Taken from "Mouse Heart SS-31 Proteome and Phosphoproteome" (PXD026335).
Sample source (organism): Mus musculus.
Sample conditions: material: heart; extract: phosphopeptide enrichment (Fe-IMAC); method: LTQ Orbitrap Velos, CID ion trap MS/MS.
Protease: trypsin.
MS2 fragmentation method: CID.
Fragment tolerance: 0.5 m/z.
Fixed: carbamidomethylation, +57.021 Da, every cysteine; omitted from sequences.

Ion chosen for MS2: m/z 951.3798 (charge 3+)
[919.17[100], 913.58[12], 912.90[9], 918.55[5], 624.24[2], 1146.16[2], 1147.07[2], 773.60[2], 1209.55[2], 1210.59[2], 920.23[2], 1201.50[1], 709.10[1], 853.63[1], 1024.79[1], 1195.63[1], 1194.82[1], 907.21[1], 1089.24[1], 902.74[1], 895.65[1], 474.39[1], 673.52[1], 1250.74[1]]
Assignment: (-17.03)-QSHQNEEEEDEAVS(+79.97)TEHWHQSPR
Estimated probability: 0.50
Runners-up: (-17.03)-QSHQNEEEEDEAVSTEHWHQS(+79.97)PR (confidence 0.25); (-17.03)-QSHQNEEEEDEAVST(+79.97)EHWHQSPR (confidence 0.15)
Source protein: Histidine-rich calcium-binding protein (Hrc, Q9WVE4) | Precursor neutral mass: 2851.118 Da
Peak labels for the first candidate:
[919.17[100] (prec-H3PO4 3+), 913.58[12] (unknown), 912.90[9] (unknown), 918.55[5] (unknown), 624.24[2] (y5), 1146.16[2] (y19-H3PO4 2+), 1147.07[2] (unknown), 773.60[2] (unknown), 1209.55[2] (unknown), 1210.59[2] (unknown), 920.23[2] (unknown), 1201.50[1] (unknown), 709.10[1] (unknown), 853.63[1] (unknown), 1024.79[1] (unknown), 1195.63[1] (unknown), 1194.82[1] (unknown), 907.21[1] (unknown), 1089.24[1] (unknown), 902.74[1] (unknown), 895.65[1] (unknown), 474.39[1] (unknown), 673.52[1] (unknown), 1250.74[1] (unknown)]